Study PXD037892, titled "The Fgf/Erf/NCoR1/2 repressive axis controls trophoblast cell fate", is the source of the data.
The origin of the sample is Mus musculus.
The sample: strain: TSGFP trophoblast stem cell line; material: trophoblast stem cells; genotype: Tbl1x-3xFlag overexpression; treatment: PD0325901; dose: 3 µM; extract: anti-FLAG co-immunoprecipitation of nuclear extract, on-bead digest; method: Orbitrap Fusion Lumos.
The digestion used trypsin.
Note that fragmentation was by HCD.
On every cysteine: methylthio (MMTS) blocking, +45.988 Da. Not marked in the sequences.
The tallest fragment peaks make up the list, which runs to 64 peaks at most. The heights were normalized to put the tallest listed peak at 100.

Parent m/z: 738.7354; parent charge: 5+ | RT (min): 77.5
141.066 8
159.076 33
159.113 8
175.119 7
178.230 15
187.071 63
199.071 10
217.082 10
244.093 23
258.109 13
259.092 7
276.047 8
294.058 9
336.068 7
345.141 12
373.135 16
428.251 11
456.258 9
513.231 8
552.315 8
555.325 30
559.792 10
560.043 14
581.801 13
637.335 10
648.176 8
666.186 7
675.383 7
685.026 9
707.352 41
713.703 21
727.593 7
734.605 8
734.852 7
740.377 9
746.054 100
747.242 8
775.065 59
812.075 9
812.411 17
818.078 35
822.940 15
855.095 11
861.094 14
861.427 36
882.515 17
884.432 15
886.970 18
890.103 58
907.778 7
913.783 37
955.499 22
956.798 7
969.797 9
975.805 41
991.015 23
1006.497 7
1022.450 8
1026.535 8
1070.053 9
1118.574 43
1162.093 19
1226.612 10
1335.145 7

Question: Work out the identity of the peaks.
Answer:
175.119: y1+
555.325: y5+
882.515: y8+
822.940: y14++
886.970: y15++
955.499: y16++
637.335: y16+++
991.015: y17++
1026.535: y18++
1070.053: y19++
713.703: y19+++
1118.574: y20++
746.054: y20+++
1162.093: y21++
775.065: y21+++
1226.612: y22++
818.078: y22+++
861.094: y23+++
890.103: y24+++
913.783: y25+++
956.798: y26+++
975.805: y27+++
187.071: b2+
244.093: b3+
373.135: b4+
666.186: b7+
648.176: b7-H2O+
747.242: b8-H2O+
159.076: a2+
345.141: a4+
199.071: int(SE-H2O)
217.082: int(SE)
258.109: int(AGE)
259.092: int(EE)
276.047: int(CGS-H2O)
294.058: int(CGS)
336.068: int(GEC)
861.427: y23+++ M+1

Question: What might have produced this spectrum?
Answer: DAGECGSVGEASEESPSAAHQWRPHADAQKPSPVR
How sure: 99%

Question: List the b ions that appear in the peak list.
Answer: b2, b3, b4 and b7.